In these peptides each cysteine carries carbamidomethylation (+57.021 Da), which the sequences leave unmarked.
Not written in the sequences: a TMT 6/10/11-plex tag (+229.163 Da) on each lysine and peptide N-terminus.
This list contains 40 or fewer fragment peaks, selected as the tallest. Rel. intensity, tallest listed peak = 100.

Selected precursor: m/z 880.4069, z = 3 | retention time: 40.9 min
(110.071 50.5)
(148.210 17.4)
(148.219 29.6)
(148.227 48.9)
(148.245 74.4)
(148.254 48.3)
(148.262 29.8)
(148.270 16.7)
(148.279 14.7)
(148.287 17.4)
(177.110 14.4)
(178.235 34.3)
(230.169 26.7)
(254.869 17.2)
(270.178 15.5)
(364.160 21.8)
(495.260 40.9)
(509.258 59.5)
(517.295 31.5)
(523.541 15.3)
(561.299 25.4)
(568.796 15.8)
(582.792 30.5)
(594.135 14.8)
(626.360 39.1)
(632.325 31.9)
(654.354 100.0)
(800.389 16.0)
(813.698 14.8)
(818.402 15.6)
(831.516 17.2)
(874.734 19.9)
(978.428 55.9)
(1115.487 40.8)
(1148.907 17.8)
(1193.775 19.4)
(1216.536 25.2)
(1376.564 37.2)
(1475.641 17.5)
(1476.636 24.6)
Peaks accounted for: b3 654.35 | b6++ 509.26 | y8 978.43 | imm. H 110.07 | y9 1115.49 | a3 626.36 | y11 1376.56 | b8++ 632.33 | b2 517.30 | b7++ 582.79 | intact tag 230.17 | y5 561.30 | y10 1216.54 | y12 13C 1476.64 | int(HPE) 364.16 | p-NH3+++ 874.73 | y12 1475.64 | y7-H2O 800.39 | y7 818.40
Proposed peptides:
1. TWHPEHFVCTHCQEEIGSR (confidence 0.99)
PTMs: only the fixed ones
Error: -0.7 ppm
Matched intensity: 56%
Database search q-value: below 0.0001
Protein: Paxillin (PXN, A0ABI7ZX44)
Residues: 874-892
Observed mass: 2638.199 Da

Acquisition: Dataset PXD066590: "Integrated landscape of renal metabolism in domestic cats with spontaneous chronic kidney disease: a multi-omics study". Origin (species): Felis catus. The sample: material: kidney cortex. The protein sample was treated with trypsin for digestion. Instrument for these spectra: Orbitrap Fusion Lumos.